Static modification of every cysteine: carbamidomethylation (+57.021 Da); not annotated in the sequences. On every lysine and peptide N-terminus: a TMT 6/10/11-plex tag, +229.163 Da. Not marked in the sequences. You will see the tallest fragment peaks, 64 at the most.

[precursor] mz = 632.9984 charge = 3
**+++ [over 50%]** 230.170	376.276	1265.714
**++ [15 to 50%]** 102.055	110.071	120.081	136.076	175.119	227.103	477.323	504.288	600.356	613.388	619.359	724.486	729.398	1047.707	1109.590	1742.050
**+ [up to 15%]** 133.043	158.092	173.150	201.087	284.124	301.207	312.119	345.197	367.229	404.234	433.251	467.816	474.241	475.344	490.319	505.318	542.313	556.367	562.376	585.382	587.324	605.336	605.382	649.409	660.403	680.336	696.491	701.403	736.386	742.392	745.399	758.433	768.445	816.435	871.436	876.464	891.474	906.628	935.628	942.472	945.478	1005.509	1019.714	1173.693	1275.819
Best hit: SSPVEFECINEK
Reliability: 99%
Alternative assignments: none close
Mass error: +1.5 ppm
Intensity explained: 36%
Residues the ladder does not order: S1-S2, P3-V4, C8-I9
Peak identities: immonium E at 102.055, immonium F at 120.081, immonium C(cam) at 133.043, cleaved tag at 230.170, y1 at 376.276, b2 at 404.234, y2 at 505.318, b4 at 600.356, y3 at 619.359, a5 at 701.403, b5 at 729.398, b6 at 876.464, b7 at 1005.509

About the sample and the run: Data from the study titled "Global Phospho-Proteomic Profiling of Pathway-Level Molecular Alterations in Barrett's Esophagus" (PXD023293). Species sampled: Homo sapiens. Conditions of this sample: material: esophageal biopsy; multiplexed: Barrett's esophagus, paired adjacent normal and non-Barrett's control biopsies. Digestion protease: trypsin. Instrument of acquisition: Q Exactive HF-X. Fragment m/z values are singly charged equivalents where a charge could be assigned, and as recorded otherwise.